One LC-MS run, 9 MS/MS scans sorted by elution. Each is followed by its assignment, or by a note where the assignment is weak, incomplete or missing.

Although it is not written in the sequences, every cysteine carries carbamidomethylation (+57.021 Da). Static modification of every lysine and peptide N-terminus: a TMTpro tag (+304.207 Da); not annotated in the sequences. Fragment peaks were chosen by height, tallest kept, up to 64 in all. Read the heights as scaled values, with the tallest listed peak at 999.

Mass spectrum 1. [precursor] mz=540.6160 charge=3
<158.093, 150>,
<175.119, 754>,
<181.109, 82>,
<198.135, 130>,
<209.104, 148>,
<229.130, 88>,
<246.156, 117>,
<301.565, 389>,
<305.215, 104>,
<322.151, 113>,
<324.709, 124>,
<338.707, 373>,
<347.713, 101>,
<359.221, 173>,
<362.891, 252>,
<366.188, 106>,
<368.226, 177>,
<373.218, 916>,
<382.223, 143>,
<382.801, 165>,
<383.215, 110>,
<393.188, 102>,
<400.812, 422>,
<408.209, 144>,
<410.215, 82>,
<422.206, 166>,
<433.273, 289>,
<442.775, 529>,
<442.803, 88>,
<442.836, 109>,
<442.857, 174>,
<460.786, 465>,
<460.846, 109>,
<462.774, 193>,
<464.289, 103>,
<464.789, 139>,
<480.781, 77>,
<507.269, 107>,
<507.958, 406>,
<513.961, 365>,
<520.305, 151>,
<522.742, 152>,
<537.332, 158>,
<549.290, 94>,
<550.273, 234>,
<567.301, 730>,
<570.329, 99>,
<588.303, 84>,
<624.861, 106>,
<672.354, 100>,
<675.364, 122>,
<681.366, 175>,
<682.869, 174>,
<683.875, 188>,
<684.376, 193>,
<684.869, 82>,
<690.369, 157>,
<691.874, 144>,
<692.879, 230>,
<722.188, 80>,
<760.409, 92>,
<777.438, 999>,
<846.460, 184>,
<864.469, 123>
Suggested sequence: QSRS(+79.97)PLPSHAR
Posterior probability: 99%
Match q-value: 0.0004 | Neutral mass: 1618.826 Da | Residues whose order the peaks leave open: P5-L6, P7-S8
Fragment ions: 158.09 [y1-NH3], 175.12 [y1], 181.11 [int(HA-CO)], 209.10 [int(HA)], 229.13 [y2-NH3], 246.16 [y2], 305.22 [cleaved tag], 322.15 [int(PSH)], 338.71 [b3²⁺], 366.19 [y3-NH3], 373.22 [b4-H3PO4²⁺], 383.22 [y3], 393.19 [int(PSHA)], 422.21 [b4²⁺], 433.27 [b1], 507.96 [precursor-H3PO4³⁺], 520.31 [b2], 549.29 [y5-H2O], 550.27 [y5-NH3], 567.30 [y5], 570.33 [b8-H3PO4²⁺], 760.41 [y7-NH3], 777.44 [y7], 846.46 [y8-H3PO4]

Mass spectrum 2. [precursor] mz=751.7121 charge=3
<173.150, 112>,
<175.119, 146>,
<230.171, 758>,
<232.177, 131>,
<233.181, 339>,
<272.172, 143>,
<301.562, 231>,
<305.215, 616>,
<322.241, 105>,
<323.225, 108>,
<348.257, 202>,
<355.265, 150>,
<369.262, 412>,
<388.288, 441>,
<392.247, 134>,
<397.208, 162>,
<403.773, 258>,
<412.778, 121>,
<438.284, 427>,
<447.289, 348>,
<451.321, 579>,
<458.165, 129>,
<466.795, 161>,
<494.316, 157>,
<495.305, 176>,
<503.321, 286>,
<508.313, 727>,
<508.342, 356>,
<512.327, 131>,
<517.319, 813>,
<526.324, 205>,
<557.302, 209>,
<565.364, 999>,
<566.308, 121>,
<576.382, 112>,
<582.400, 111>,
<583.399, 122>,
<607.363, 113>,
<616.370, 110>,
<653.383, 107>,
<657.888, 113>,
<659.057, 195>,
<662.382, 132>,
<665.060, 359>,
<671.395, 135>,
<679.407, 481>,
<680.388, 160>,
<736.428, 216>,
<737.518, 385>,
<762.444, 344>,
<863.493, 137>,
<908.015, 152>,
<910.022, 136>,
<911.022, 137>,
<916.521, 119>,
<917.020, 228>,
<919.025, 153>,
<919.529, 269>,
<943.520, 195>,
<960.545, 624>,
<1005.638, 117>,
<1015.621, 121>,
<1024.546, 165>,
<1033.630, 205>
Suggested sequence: KSS(+79.97)GT(+79.97)PTM(+15.99)NGGK
Posterior probability: 70%
Other contenders: KS(+79.97)SGT(+79.97)PTM(+15.99)NGGK (prob. 25%)
Localization is not certain.
Neutral mass: 2252.114 Da
Fragment ions under the best match: 305.22 [cleaved tag], 369.26 [b1²⁺], 403.77 [b2-H2O²⁺], 412.78 [b2²⁺], 447.29 [b3-H3PO4²⁺], 451.32 [y1], 508.34 [y2], 565.36 [y3], 566.31 [b5-H3PO4²⁺], 662.38 [y4-NH3], 679.41 [y4], 737.52 [b1], 762.44 [y5-CH4SO], 863.49 [y6-CH4SO], 960.55 [y7-CH4SO], 1024.55 [y7]

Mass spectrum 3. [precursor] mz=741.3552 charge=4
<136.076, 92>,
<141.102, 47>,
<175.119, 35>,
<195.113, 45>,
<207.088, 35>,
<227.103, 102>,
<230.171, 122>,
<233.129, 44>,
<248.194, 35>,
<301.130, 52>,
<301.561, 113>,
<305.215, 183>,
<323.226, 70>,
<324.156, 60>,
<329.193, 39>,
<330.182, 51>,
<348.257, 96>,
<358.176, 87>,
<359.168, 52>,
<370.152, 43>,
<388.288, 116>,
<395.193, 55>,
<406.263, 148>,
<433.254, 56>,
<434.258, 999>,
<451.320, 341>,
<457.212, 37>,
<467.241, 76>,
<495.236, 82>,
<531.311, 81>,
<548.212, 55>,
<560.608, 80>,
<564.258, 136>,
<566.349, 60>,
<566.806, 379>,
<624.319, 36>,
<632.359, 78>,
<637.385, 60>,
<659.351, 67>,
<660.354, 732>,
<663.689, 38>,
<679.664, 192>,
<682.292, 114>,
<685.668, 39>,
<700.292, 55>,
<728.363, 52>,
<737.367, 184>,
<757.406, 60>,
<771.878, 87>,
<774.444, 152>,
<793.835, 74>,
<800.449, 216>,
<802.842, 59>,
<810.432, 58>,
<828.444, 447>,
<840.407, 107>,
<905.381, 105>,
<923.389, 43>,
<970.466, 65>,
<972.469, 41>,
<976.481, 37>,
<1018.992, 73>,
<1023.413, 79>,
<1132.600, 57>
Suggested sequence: EPEPAPPYHS(+79.97)PEDSRDHADK
Posterior probability: 99%
Neutral mass: 2961.392 Da | Residues whose order the peaks leave open: P6-S10, P11-E12, S14-D16
Fragment ions: 136.08 [immonium Y], 195.11 [int(PP)], 227.10 [int(PE)], 301.13 [int(YH)], 305.22 [cleaved tag], 324.16 [int(PEP)], 358.18 [int(PPY)], 359.17 [int(DSR)], 395.19 [int(PEPA)], 406.26 [a1], 434.26 [b1], 451.32 [y1], 495.24 [int(PPYH)], 531.31 [b2], 566.35 [y2], 566.81 [y7²⁺], 624.32 [y8²⁺], 632.36 [a3], 637.39 [y3], 660.35 [b3], 700.29 [int(PEDSRD)], 728.36 [y10-H2O²⁺], 737.37 [y10²⁺], 757.41 [b4], 771.88 [y11-H3PO4²⁺], 774.44 [y4], 800.45 [a5], 810.43 [b5-H2O], 828.44 [b5], 840.41 [y12-H3PO4²⁺], 970.47 [y14-H3PO4²⁺], 1018.99 [y15-H3PO4²⁺], 1132.60 [y7]

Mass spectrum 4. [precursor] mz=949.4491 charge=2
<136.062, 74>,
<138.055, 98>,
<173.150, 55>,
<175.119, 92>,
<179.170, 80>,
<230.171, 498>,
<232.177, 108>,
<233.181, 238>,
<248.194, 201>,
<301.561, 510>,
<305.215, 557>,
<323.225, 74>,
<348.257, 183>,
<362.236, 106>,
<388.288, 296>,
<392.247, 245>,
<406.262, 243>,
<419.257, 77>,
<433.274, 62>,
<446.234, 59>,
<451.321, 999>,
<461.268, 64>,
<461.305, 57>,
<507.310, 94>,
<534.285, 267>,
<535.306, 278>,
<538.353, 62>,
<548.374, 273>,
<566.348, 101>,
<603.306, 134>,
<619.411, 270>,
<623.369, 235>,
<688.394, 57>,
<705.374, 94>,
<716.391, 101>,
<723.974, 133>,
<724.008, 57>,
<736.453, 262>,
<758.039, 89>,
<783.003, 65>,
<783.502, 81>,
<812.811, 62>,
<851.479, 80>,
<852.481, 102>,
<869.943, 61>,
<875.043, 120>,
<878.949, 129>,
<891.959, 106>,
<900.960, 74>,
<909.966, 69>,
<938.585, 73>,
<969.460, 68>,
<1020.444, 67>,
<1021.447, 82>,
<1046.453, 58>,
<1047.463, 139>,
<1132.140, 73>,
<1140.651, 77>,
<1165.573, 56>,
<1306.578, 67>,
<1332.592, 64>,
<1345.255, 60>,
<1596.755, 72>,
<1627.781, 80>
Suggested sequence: TETS(+79.97)EDDLGDK
Posterior probability: 60%
Other contenders: TET(+79.97)SEDDLGDK (prob. 40%)
Localization is not certain.
Neutral mass: 1896.884 Da
Fragment ions under the best match: 305.22 [cleaved tag], 406.26 [b1], 451.32 [y1], 507.31 [a2], 535.31 [b2], 566.35 [y2], 623.37 [y3], 705.37 [b4-H3PO4], 736.45 [y4], 851.48 [y5]

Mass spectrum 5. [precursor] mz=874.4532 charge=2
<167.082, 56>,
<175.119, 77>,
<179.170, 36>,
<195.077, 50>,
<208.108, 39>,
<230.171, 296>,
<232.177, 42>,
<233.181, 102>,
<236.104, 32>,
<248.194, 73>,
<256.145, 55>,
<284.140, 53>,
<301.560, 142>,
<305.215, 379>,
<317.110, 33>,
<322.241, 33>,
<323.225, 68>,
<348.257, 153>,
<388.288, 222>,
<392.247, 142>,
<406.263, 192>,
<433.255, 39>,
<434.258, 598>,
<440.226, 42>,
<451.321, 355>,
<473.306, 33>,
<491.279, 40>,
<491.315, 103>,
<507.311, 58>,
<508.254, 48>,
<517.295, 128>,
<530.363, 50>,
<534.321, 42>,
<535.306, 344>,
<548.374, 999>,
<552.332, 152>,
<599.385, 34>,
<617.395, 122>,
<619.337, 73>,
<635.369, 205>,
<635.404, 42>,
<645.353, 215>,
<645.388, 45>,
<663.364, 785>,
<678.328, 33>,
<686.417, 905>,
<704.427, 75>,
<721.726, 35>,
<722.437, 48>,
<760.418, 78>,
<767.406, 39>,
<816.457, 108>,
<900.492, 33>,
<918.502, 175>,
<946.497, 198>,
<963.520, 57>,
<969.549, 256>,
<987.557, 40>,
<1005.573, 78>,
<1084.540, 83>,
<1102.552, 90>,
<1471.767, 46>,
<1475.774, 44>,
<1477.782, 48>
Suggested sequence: ETQPWS(+79.97)SPK
Posterior probability: 60%
Other contenders: ETQPWSS(+79.97)PK (prob. 40%)
Localization is not certain.
Neutral mass: 1746.892 Da
Fragment ions under the best match: 256.15 [int(PW-CO)], 284.14 [int(PW)], 305.22 [cleaved tag], 406.26 [a1], 434.26 [b1], 451.32 [y1], 507.31 [a2], 517.30 [b2-H2O], 530.36 [y2-H2O], 535.31 [b2], 548.37 [y2], 617.40 [y3-H2O], 635.37 [a3], 635.40 [y3], 645.35 [b3-H2O], 663.36 [b3], 704.43 [y4-H3PO4], 760.42 [b4], 918.50 [a5], 946.50 [b5], 987.56 [y6-H3PO4], 1102.55 [b7-H3PO4]

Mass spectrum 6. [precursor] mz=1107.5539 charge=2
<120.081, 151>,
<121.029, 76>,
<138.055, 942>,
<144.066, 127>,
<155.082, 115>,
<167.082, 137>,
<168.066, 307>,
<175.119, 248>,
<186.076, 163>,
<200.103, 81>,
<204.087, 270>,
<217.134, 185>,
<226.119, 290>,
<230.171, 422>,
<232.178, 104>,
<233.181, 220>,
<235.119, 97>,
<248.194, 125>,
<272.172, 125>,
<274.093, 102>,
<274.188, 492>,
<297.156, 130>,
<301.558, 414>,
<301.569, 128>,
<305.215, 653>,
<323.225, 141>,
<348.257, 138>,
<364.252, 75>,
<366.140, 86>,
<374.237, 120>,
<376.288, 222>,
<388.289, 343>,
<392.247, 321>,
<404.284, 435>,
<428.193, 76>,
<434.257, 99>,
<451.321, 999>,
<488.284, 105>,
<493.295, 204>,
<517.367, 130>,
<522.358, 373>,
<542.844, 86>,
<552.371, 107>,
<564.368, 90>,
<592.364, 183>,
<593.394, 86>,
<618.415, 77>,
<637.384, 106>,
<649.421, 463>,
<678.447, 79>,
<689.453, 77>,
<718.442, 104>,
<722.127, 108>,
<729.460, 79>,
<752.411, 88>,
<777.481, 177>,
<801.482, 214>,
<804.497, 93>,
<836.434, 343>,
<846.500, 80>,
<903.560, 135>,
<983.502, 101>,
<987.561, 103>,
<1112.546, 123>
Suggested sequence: STVEDFEANTS(+79.97)PTK
Posterior probability: 85%
Other contenders: another sequence or form (prob. 15%)
Neutral mass: 2213.093 Da | Residues whose order the peaks leave open: E4-D5, A8-S11
Fragment ions: 120.08 [immonium F], 305.22 [cleaved tag], 364.25 [a1], 392.25 [b1], 451.32 [y1], 493.30 [b2], 552.37 [y2], 564.37 [a3], 592.36 [b3], 649.42 [y3], 718.44 [y4-H3PO4], 836.43 [b5], 983.50 [b6], 1112.55 [b7]

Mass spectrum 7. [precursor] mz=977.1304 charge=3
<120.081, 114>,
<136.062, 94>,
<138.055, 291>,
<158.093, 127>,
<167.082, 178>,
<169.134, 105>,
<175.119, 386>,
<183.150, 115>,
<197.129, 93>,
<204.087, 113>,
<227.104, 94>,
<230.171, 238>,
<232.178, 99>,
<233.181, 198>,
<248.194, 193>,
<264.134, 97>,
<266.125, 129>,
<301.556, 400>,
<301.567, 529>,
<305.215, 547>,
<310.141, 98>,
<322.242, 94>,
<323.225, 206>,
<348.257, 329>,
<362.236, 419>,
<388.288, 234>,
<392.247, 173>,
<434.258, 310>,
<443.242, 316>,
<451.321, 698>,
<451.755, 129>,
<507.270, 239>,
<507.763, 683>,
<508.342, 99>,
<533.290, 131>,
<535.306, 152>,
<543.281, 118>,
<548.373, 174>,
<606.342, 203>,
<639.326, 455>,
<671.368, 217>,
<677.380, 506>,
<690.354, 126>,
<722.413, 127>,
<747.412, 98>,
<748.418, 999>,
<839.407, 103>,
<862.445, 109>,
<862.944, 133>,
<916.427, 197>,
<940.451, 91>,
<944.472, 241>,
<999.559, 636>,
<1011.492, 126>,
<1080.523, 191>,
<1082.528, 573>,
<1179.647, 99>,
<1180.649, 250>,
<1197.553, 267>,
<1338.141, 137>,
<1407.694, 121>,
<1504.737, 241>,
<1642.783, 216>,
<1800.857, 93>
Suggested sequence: ETAAAHQASSS(+79.97)PPIDAATAEPYGFR
Posterior probability: 70%
Other contenders: ETAAAHQAS(+79.97)SSPPIDAATAEPYGFR (prob. 15%); ETAAAHQASS(+79.97)SPPIDAATAEPYGFR (prob. 15%)
Localization is not certain.
Neutral mass: 2928.369 Da
Fragment ions under the best match: 120.08 [immonium F], 158.09 [y1-NH3], 175.12 [y1], 305.22 [cleaved tag], 434.26 [b1], 443.24 [b6²⁺], 507.27 [b7²⁺], 535.31 [b2], 606.34 [b3], 639.33 [y5], 677.38 [b4], 748.42 [b5], 839.41 [y7], 940.45 [y8], 944.47 [precursor-H3PO4³⁺], 1011.49 [y9], 1082.53 [y10], 1197.55 [y11], 1407.69 [y13], 1504.74 [y14]

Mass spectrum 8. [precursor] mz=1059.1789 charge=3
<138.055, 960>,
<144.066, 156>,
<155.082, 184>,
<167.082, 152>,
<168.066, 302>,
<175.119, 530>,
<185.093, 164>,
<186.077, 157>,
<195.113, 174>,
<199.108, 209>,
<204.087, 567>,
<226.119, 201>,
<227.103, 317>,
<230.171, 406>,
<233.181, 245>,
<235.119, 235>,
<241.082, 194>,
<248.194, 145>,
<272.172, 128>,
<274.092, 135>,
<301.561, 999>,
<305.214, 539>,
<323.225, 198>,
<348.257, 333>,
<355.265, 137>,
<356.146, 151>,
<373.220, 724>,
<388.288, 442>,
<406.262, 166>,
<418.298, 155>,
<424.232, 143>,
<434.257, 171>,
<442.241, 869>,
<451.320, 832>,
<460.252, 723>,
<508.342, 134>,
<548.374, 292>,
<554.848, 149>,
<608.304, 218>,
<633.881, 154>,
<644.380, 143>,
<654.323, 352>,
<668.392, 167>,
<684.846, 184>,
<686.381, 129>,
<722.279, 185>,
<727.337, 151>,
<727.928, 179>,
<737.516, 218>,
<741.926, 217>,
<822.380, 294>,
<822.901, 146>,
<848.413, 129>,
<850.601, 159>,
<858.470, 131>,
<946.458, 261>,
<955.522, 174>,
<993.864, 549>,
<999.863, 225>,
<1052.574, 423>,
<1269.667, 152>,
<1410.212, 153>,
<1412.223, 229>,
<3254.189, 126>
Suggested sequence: KLEESAS(+79.97)FESLSPSSRPDS(+79.97)PTR
Posterior probability: 90%
Neutral mass: 3174.515 Da | Residues whose order the peaks leave open: S5-A6, S7-S19, P20-T21
Fragment ions: 175.12 [y1], 305.21 [cleaved tag], 373.22 [y3], 442.24 [y4-H3PO4], 554.85 [b4²⁺], 633.88 [b6²⁺], 654.32 [y6-H3PO4], 668.39 [b7-H3PO4²⁺], 684.85 [y13-H3PO4²⁺], 737.52 [b1], 741.93 [b8-H3PO4²⁺], 822.90 [y15-H3PO4²⁺], 850.60 [b2], 1269.67 [b18-H3PO4²⁺]

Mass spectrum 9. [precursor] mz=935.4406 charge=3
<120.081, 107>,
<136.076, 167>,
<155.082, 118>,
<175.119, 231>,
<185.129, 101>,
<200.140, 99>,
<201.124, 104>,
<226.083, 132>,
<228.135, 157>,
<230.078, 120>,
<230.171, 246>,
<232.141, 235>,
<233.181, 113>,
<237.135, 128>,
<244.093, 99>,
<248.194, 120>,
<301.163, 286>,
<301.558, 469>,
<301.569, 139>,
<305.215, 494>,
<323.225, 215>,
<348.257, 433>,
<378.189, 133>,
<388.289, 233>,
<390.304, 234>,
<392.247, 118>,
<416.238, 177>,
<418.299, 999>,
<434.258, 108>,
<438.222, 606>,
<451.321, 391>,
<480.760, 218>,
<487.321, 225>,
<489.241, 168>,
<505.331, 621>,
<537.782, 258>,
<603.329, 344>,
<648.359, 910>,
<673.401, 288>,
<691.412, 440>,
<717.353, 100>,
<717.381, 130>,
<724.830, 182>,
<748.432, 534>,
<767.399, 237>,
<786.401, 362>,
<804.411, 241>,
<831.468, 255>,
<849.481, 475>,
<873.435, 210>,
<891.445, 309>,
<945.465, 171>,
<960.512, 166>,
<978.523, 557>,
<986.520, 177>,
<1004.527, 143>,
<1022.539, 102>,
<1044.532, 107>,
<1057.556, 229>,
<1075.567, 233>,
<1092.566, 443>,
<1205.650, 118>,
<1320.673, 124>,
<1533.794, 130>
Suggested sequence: LSWGTENLDNVALSSS(+79.97)PIHS(+79.97)GR
Posterior probability: 65%
Other contenders: LSWGTENLDNVALSS(+79.97)SPIHS(+79.97)GR (prob. 15%); LSWGTENLDNVALS(+79.97)SSPIHS(+79.97)GR (prob. 15%)
Localization is not certain.
Neutral mass: 2803.300 Da
Fragment ions under the best match: 175.12 [y1], 185.13 [int(AL)], 200.14 [int(NL-CO)], 201.12 [int(LS)], 226.08 [int(EN-H2O)], 228.14 [int(NL)], 230.08 [int(DN)], 232.14 [y2], 244.09 [int(EN)], 301.16 [y3-H3PO4], 305.22 [cleaved tag], 390.30 [a1], 418.30 [b1], 438.22 [y4-H3PO4], 487.32 [b2-H2O], 505.33 [b2], 648.36 [y6-H3PO4], 673.40 [b3-H2O], 691.41 [b3], 748.43 [b4], 831.47 [b5-H2O], 849.48 [b5], 960.51 [b6-H2O], 978.52 [b6], 1092.57 [b7], 1205.65 [b8], 1320.67 [b9], 1533.79 [b11]

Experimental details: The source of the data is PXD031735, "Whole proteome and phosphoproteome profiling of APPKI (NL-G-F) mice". Sample origin: Mus musculus. Recorded for this sample: material: brain. Enzymatic digestion was performed using trypsin. Run on Q Exactive HF, fragmented with HCD.